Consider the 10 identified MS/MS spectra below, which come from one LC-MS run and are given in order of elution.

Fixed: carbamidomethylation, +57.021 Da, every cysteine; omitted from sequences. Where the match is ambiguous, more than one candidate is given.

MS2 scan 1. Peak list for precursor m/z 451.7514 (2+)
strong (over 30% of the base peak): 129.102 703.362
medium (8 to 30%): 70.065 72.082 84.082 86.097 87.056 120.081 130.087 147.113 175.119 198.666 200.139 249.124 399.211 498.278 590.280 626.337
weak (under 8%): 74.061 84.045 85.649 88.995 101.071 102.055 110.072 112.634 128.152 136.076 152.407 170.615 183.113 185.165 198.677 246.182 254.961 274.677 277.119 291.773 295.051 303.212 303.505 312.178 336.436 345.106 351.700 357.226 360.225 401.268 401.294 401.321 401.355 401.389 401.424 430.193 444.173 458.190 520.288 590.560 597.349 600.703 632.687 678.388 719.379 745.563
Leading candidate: AKIDDNVK
Match confidence: 95%
Other candidates: n/a
Calculated mass: 901.4869 Da
Fragment matches: 72.08 Imm-V; 84.08 Imm-K-NH3; 86.10 Imm-L/I; 87.06 Imm-N; 129.10 y1-H2O+; 130.09 y1-NH3+; 147.11 y1+; 183.11 b2-NH3+; 200.14 b2+; 246.18 y2+; 345.11 DDN internal; 360.23 y3+; 444.17 DDNV internal; 458.19 IDDN internal; 590.28 y5+; 703.36 y6+

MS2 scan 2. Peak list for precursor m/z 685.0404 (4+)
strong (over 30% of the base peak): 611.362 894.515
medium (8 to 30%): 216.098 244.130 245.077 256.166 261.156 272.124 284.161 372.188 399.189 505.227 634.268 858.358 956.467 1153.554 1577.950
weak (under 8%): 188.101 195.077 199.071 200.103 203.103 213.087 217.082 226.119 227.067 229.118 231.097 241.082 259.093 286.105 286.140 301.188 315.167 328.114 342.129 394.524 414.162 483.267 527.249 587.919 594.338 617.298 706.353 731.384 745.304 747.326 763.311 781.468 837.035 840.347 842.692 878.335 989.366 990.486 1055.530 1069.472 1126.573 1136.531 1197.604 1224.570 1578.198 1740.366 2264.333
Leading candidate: ETEESDDKPKVEDLDEDEEDENK
Match confidence: 90%
Other candidates: n/a
Calculated mass: 2736.1257 Da
Fragment matches: 203.10 a2+; 213.09 b2-H2O+; 231.10 b2+; 244.13 y2-NH3+; 261.16 y2+; 342.13 b3-H2O+; 372.19 y3-H2O+; 505.23 y4+; 634.27 y5+; 745.30 y6-H2O+; 763.31 y6+; 878.34 y7+; 989.37 y8-H2O+

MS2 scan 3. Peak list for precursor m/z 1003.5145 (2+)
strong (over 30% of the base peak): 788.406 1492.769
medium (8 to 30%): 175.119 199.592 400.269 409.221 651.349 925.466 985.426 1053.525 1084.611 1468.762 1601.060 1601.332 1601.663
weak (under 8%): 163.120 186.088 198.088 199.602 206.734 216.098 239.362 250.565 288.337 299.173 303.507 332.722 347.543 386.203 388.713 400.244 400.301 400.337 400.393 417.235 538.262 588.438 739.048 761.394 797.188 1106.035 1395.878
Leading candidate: LGQSQPTQLQHHLEAYR
Match confidence: 99%
Other candidates: n/a
Calculated mass: 2005.0130 Da
Fragment matches: 175.12 y1+; 186.09 GQ internal; 198.09 QS-H2O internal; 216.10 QS internal; 299.17 b3+; 386.20 b4+; 409.22 y3+; 538.26 y4+; 651.35 y5+; 788.41 y6+; 925.47 y7+; 1053.53 y8+; 1468.76 b13+; 1492.77 y12+

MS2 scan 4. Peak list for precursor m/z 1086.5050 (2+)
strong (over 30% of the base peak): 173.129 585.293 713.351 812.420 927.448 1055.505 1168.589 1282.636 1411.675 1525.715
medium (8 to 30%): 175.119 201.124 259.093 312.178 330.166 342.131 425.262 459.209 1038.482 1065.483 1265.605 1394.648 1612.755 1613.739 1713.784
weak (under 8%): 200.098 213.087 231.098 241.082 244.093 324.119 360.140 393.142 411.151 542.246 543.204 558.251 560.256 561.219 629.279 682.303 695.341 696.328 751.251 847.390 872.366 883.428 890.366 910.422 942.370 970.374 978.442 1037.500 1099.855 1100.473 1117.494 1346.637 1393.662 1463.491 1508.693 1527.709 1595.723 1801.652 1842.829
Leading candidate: SIEETSNENIQDVQCIHR
Match confidence: 99%
Other candidates: n/a
Calculated mass: 2170.9913 Da
Fragment matches: 173.13 a2+; 175.12 y1+; 201.12 b2+; 213.09 ET-H2O internal; 231.10 ET internal; 241.08 EE-H2O internal; 244.09 NE internal; 259.09 EE internal; 312.18 y2+; 330.17 b3+; 342.13 EET-H2O internal; 360.14 EET internal; 425.26 y3+; 459.21 b4+; 542.25 b5-H2O+; 560.26 b5+; 585.29 y4+; 629.28 b6-H2O+; 696.33 y5-NH3+; 713.35 y5+; 812.42 y6+; 872.37 b8-H2O+; 890.37 b8+; 910.42 y7-NH3+; 927.45 y7+; 1037.50 y8-H2O+; 1038.48 y8-NH3+; 1055.51 y8+; 1100.47 b10-NH3+; 1117.49 b10+; 1168.59 y9+; 1265.61 y10-NH3+; 1282.64 y10+; 1393.66 y11-H2O+; 1394.65 y11-NH3+; 1411.68 y11+; 1508.69 y12-NH3+; 1525.72 y12+; 1595.72 y13-NH3+; 1612.76 y13+; 1713.78 y14+; 1842.83 y15+

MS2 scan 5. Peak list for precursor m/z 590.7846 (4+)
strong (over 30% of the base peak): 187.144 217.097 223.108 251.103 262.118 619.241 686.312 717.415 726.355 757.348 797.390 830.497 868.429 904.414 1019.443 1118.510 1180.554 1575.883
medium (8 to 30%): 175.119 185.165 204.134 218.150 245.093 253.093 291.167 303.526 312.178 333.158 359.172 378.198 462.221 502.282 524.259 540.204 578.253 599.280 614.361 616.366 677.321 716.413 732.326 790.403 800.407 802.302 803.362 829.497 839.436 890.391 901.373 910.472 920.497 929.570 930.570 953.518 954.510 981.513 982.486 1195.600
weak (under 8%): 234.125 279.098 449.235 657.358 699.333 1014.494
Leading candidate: FNAANRPTGEAIVDFASHDEAK
Match confidence: 90%
Other candidates: n/a
Calculated mass: 2359.1193 Da
Fragment matches: 218.15 y2+; 234.13 a2+; 245.09 b2-NH3+; 262.12 b2+; 333.16 b3+; 462.22 y4+; 599.28 y5+; 686.31 y6+; 757.35 y7+; 904.41 y8+; 1014.49 y19++; 1019.44 y9+; 1118.51 y10+

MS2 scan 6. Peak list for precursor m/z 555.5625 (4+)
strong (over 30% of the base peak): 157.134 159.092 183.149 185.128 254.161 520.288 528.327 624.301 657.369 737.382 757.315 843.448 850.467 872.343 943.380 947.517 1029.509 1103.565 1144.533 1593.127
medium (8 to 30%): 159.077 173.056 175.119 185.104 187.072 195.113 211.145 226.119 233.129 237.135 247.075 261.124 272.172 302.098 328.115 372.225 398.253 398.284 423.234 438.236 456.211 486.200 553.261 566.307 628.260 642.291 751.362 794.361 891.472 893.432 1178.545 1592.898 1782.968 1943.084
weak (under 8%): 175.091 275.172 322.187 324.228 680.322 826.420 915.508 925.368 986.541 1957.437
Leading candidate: IAPRPASGPLRPIVNCPTFR
Match confidence: 99%
Other candidates: n/a
Calculated mass: 2218.2157 Da
Fragment matches: 157.13 a2+; 175.12 y1+; 185.13 b2+; 322.19 y2+; 423.23 y3+; 520.29 y4+; 566.31 PRPASG internal; 680.32 y5+; 794.36 y6+; 850.47 b16++; 891.47 y16++; 893.43 y7+; 1103.57 y9+
Likely also present: KPDDWDDAMDGEWERPQK/4 at m/z 555.24, with 275.17 y2+; 372.23 y3+; 456.21 b4+; 528.33 y4+; 642.29 b5+; 657.37 y5+; 757.32 b6+; 843.45 y6+; 872.34 b7+; 943.38 b8+; 1029.51 y8+; 1144.53 y9+

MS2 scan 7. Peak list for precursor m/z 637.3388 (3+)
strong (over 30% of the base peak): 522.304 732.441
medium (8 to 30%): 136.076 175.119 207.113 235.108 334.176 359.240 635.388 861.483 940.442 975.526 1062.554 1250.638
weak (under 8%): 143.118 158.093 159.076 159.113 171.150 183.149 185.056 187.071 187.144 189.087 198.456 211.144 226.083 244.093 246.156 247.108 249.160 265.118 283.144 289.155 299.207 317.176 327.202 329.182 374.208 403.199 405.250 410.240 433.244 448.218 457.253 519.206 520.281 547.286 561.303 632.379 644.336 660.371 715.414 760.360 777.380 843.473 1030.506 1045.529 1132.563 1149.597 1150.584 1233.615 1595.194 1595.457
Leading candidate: YAVVGGITSSNEPLYIAR
Match confidence: 99%
Other candidates: n/a
Calculated mass: 1908.9945 Da
Fragment matches: 136.08 Imm-Y; 158.09 y1-NH3+; 175.12 y1+; 183.15 PL-CO internal; 189.09 TS internal; 207.11 a2+; 211.14 PL internal; 226.08 NE-H2O internal; 235.11 b2+; 244.09 NE internal; 246.16 y2+; 327.20 AVVG internal; 329.18 GGIT internal; 334.18 b3+; 359.24 y3+; 374.21 PLY internal; 405.25 a4+; 433.24 b4+; 522.30 y4+; 547.29 b6+; 632.38 a7+; 635.39 y5+; 660.37 b7+; 715.41 y6-NH3+; 732.44 y6+; 843.47 y7-H2O+; 861.48 y7+; 975.53 y8+; 1045.53 y9-NH3+; 1062.55 y9+; 1132.56 y10-NH3+; 1149.60 y10+; 1233.62 y11-NH3+; 1250.64 y11+

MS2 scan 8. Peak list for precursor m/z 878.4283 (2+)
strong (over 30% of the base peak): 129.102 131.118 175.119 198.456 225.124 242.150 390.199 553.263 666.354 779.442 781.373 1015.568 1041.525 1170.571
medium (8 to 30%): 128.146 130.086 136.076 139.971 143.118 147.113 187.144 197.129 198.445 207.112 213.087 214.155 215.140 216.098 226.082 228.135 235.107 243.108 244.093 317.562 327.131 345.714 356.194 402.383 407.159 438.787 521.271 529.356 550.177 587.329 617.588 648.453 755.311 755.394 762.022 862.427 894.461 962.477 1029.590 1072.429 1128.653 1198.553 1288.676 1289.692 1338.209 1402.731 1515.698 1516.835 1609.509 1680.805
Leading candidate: IQNTEEFLDLYGGEK
Match confidence: 99%
Other candidates: n/a
Calculated mass: 1754.8363 Da
Fragment matches: 129.10 y1-H2O+; 130.09 y1-NH3+; 136.08 Imm-Y; 147.11 y1+; 214.16 a2+; 216.10 NT internal; 225.12 b2-NH3+; 226.08 GGE-H2O internal; 242.15 b2+; 243.11 QN internal; 244.09 GGE internal; 356.19 b3+; 390.20 y4+; 407.16 YGGE internal; 521.27 y9++; 553.26 y5+; 666.35 y6+; 781.37 y7+; 894.46 y8+; 1041.53 y9+; 1170.57 y10+

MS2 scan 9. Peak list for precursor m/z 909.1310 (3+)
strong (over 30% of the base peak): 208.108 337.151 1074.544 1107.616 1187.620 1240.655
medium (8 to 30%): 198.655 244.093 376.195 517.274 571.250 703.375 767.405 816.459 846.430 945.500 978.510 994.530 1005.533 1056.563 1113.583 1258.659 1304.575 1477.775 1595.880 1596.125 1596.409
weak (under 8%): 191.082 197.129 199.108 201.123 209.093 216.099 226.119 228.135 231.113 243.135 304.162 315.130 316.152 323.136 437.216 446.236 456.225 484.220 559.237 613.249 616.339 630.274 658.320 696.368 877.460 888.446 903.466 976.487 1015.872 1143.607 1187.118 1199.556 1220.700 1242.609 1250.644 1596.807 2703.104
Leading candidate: QPQFSQSINADRLPSPIEVIESNR
Match confidence: 90%
Other candidates: n/a
Calculated mass: 2724.3831 Da
Fragment matches: 208.11 b2-H2O+; 209.09 b2-NH3+; 226.12 b2+; 337.15 b3-NH3+; 376.20 y3+; 484.22 b4-NH3+; 571.25 b5-NH3+; 846.43 y7+; 903.47 precursor-NH3+++; 1005.53 y18++; 1056.56 y9+; 1143.61 y10+; 1240.66 y11+; 1250.64 y22++

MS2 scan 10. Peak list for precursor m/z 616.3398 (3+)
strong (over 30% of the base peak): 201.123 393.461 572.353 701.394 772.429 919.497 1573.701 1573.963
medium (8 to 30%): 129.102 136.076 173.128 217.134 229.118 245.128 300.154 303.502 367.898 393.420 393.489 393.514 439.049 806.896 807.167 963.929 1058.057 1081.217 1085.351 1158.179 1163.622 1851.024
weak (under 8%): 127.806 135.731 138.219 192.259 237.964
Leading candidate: DIASILAPFFAEGGLVAR
Match confidence: 90%
Other candidates: n/a
Calculated mass: 1845.9989 Da
Fragment matches: 201.12 a2+; 229.12 b2+; 300.15 b3+; 572.35 y6+; 701.39 y7+; 772.43 y8+; 919.50 y9+; 1163.62 y11+

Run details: The sample was sourced from Schistosoma mansoni. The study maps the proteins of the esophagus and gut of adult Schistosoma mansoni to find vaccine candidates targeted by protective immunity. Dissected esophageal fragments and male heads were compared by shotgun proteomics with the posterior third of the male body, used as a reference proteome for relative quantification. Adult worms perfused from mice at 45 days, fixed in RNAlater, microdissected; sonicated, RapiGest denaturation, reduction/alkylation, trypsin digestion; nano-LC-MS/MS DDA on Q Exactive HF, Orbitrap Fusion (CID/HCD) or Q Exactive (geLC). The sample: material: esophageal fragment; time: adult, 45 days after mouse infection. Enzyme: trypsin.